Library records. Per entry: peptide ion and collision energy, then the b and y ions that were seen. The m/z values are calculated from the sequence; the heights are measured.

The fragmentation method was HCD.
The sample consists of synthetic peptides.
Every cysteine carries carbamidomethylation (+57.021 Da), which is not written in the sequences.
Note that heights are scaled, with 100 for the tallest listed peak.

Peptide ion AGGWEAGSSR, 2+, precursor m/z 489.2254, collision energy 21
129.066 / 7 b2 | 175.119 / 2 y1 | 186.087 / 6 b3 | 262.151 / 5 y2 | 349.183 / 8 y3
372.167 / 34 b4 | 396.685 / 19 y7^2+ | 406.204 / 62 y4 | 425.196 / 18 y8^2+ | 453.707 / 12 y9^2+
477.242 / 92 y5 | 501.209 / 29 b5 | 572.246 / 19 b6 | 606.284 / 100 y6 | 629.268 / 2 b7
716.300 / 1 b8 | 792.363 / 8 y7 | 849.385 / 12 y8 | 906.406 / 6 y9

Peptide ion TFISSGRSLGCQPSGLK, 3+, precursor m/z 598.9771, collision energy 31
147.113 / 5 y1 | 249.123 / 25 b2 | 317.218 / 2 y3 | 501.303 / 9 y5 | 630.330 / 5 y12^2+
673.846 / 14 y13^2+ | 717.362 / 77 y14^2+ | 773.904 / 100 y15^2+ | 846.414 / 3 y8 | 847.438 / 6 y16^2+
1046.530 / 6 y10

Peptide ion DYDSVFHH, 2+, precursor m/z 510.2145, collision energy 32
156.077 / 78 y1 | 279.098 / 56 b2 | 293.136 / 31 y2 | 394.124 / 17 b3 | 440.204 / 39 y3
539.273 / 19 y4 | 626.305 / 52 y5 | 741.331 / 100 y6

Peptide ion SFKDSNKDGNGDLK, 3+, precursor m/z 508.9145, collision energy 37
147.113 / 69 y1 | 235.108 / 12 b2 | 260.197 / 100 y2 | 363.203 / 2 b3 | 375.224 / 4 y3
423.719 / 6 y8^2+ | 432.245 / 12 y4 | 461.717 / 4 b8^2+ | 478.230 / 15 b4 | 480.741 / 3 y9^2+
524.257 / 9 y10^2+ | 546.288 / 6 y5 | 547.249 / 4 b10^2+ | 565.262 / 5 b5 | 581.770 / 19 y11^2+
603.310 / 42 y6 | 633.273 / 8 b12^2+ | 645.818 / 23 y12^2+ | 679.305 / 5 b6 | 718.337 / 45 y7
719.352 / 13 y13^2+ | 807.400 / 2 b7 | 846.432 / 7 y8 | 960.474 / 3 y9 | 1047.506 / 5 y10
1162.533 / 8 y11 | 1265.539 / 1 b12

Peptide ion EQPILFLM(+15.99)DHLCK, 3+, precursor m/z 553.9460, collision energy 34
147.113 / 22 y1 | 258.108 / 53 b2 | 307.143 / 60 y2 | 410.178 / 13 y6^2+ | 420.228 / 22 y3
466.720 / 38 y7^2+ | 468.245 / 33 b4 | 540.254 / 74 y8^2+ | 557.286 / 58 y4 | 596.796 / 100 y9^2+
653.338 / 28 y10^2+ | 672.313 / 38 y5 | 701.865 / 34 y11^2+ | 819.349 / 59 y6 | 932.433 / 74 y7
1079.501 / 82 y8 | 1192.585 / 72 y9

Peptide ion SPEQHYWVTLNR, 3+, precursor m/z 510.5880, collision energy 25
185.092 / 9 b2 | 371.661 / 6 b6^2+ | 402.246 / 23 y3 | 464.701 / 48 b7^2+ | 476.256 / 5 y7^2+
503.294 / 100 y4 | 514.235 / 26 b8^2+ | 544.785 / 9 y8^2+ | 579.252 / 19 b5 | 602.362 / 62 y5
673.336 / 44 y10^2+ | 678.323 / 5 b11^2+ | 721.862 / 32 y11^2+ | 742.315 / 8 b6 | 788.441 / 25 y6
928.395 / 8 b7 | 951.505 / 6 y7

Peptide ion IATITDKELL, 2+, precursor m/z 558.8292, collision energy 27
132.102 / 38 y1 | 185.128 / 74 b2 | 245.186 / 14 y2 | 286.176 / 38 b3 | 374.229 / 1 y3
399.260 / 5 b4 | 416.245 / 2 y7^2+ | 436.740 / 8 b8^2+ | 466.769 / 9 y8^2+ | 493.282 / 25 b9^2+
500.308 / 2 b5 | 502.324 / 8 y4 | 615.335 / 2 b6 | 617.350 / 20 y5 | 718.398 / 100 y6
743.430 / 4 b7 | 831.482 / 29 y7 | 872.472 / 48 b8 | 932.530 / 75 y8 | 985.556 / 35 b9
1003.567 / 25 y9

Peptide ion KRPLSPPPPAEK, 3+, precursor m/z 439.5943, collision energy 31
147.113 / 7 y1 | 248.174 / 2 b4^2+ | 271.153 / 4 y5^2+ | 276.155 / 4 y2 | 285.203 / 4 b2
291.690 / 8 b5^2+ | 319.679 / 19 y6^2+ | 340.216 / 44 b6^2+ | 347.193 / 4 y3 | 368.205 / 44 y7^2+
382.256 / 3 b3 | 388.742 / 23 b7^2+ | 437.269 / 4 b8^2+ | 444.245 / 30 y4 | 495.340 / 6 b4
521.314 / 1 b10^2+ | 541.298 / 100 y5 | 582.372 / 28 b5 | 594.840 / 2 y11^2+ | 638.351 / 76 y6
679.425 / 8 b6 | 735.404 / 15 y7

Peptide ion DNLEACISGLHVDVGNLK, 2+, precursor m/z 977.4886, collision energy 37
147.113 / 12 y1 | 230.077 / 100 b2 | 260.197 / 8 y2 | 343.161 / 27 b3 | 431.261 / 14 y4
472.204 / 13 b4 | 530.330 / 16 y5 | 543.241 / 4 b5 | 645.357 / 20 y6 | 744.425 / 17 y7
881.484 / 18 y8 | 994.568 / 3 y9 | 1051.589 / 8 y10 | 1138.621 / 21 y11 | 1251.706 / 7 y12
1411.736 / 7 y13 | 1482.773 / 7 y14

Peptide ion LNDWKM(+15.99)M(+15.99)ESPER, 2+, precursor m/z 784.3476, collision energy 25
175.119 / 27 y1 | 228.134 / 11 b2 | 304.162 / 2 y2 | 343.161 / 31 b3 | 401.214 / 41 y3
488.246 / 47 y4 | 520.231 / 6 y8^2+ | 529.241 / 19 b4 | 613.271 / 100 y9^2+ | 617.289 / 9 y5
657.336 / 9 b5 | 670.784 / 53 y10^2+ | 727.806 / 37 y11^2+ | 764.324 / 13 y6 | 804.371 / 9 b6
911.360 / 47 y7 | 951.406 / 3 b7 | 1039.455 / 28 y8 | 1080.449 / 16 b8 | 1167.481 / 15 b9
1225.534 / 10 y9 | 1340.561 / 6 y10 | 1393.576 / 9 b11

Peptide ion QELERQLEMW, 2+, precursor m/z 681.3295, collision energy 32
205.097 / 99 y1 | 258.108 / 16 b2 | 336.138 / 54 y2 | 371.193 / 6 b3 | 392.701 / 4 b6^2+
449.243 / 4 b7^2+ | 465.180 / 2 y3 | 496.237 / 2 y7^2+ | 513.764 / 8 b8^2+ | 579.285 / 9 b9^2+
656.336 / 17 b5 | 784.395 / 11 b6 | 862.424 / 17 y6 | 897.479 / 17 b7 | 991.467 / 26 y7
1026.521 / 100 b8 | 1104.551 / 52 y8 | 1157.562 / 32 b9 | 1233.593 / 10 y9